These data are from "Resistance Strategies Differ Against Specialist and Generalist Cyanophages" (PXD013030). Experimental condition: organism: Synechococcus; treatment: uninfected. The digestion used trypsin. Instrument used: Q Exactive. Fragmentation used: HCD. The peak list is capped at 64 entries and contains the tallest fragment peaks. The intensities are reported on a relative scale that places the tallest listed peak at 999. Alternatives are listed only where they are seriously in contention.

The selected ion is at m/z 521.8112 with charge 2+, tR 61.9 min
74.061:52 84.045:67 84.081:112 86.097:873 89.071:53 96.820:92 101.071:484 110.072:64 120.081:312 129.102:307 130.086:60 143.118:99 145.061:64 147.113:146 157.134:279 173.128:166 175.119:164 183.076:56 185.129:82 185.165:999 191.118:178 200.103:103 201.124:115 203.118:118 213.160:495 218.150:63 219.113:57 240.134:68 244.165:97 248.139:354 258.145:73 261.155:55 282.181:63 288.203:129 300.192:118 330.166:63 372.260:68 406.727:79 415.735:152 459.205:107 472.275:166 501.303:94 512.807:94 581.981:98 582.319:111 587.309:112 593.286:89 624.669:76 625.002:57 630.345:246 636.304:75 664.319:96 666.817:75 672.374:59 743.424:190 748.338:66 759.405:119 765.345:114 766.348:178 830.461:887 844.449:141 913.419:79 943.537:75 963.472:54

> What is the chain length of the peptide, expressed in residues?
9 residues in total.

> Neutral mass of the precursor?
1041.608 Da, the result of (m/z minus 1.00728) times 2.

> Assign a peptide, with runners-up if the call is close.
VLSIEEKPK, probability 99%

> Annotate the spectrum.
84.045 imm. E-H2O | 84.081 imm. K-NH3 | 86.097 imm. L/I | 129.102 y1-H2O | 130.086 y1-NH3 | 147.113 y1 | 173.128 internal LS-CO | 185.165 a2 | 201.124 internal LS | 213.160 b2 | 240.134 internal EK-H2O | 244.165 y2 | 258.145 internal EK | 282.181 b3-H2O | 300.192 b3 | 330.166 internal SIE | 372.260 y3 | 406.727 y7-H2O^2 | 415.735 y7^2 | 459.205 internal SIEE | 472.275 y8^2 | 501.303 y4 | 512.807 parent-H2O^2 | 630.345 y5 | 743.424 y6 | 830.461 y7 | 943.537 y8

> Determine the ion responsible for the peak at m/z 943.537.
m/z 943.537 is y8: the last 8 residues (LSIEEKPK), charge 1+.

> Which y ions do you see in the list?
y1, y2, y3, y4, y5, y6, y7 and y8.

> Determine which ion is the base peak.
The peak at m/z 185.165 is a2: the first 2 residues (VL), charge 1+, minus CO.